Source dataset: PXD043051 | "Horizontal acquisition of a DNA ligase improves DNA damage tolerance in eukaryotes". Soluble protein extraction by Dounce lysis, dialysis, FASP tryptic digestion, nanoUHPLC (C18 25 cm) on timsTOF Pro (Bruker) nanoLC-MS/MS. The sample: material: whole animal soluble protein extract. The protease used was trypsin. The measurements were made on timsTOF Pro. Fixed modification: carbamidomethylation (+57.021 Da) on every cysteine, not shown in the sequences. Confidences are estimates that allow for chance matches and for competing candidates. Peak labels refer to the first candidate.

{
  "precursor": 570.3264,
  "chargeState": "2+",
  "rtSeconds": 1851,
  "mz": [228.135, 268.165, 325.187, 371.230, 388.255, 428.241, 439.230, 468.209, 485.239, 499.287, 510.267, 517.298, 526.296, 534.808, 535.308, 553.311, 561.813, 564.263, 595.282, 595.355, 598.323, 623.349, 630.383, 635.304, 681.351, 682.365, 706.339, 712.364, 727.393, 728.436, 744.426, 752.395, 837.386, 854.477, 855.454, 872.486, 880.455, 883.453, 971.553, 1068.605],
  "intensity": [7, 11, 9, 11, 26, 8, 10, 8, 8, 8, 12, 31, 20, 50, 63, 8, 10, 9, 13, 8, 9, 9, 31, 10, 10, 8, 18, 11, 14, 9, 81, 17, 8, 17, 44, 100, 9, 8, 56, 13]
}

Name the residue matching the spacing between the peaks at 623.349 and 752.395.
The difference is 129.046, which corresponds to glutamate (E), residue mass 129.043.

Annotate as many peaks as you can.
- 388.255: y3
- 517.298: y4
- 630.383: y5
- 744.426: y6
- 872.486: y7
- 971.553: y8
- 1068.605: y9
- 534.808: y9++
- 268.165: b3
- 510.267: b5
- 623.349: b6
- 752.395: b7
- 880.455: b8
- 371.230: y3-NH3
- 499.287: y4-H2O
- 727.393: y6-NH3
- 854.477: y7-H2O
- 855.454: y7-NH3
- 526.296: y9-NH3++
- 595.355: a6
- 561.813: p-NH3++
- 228.135: int(VQ)
- 325.187: int(PVQ)
- 439.230: int(PVQN)
- 485.239: int(QNIE)
- 535.308: y9++ iso1

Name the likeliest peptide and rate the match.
{"APVQNIEQLK": 0.99}

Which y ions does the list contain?
y3, y4, y5, y6, y7, y8 and y9.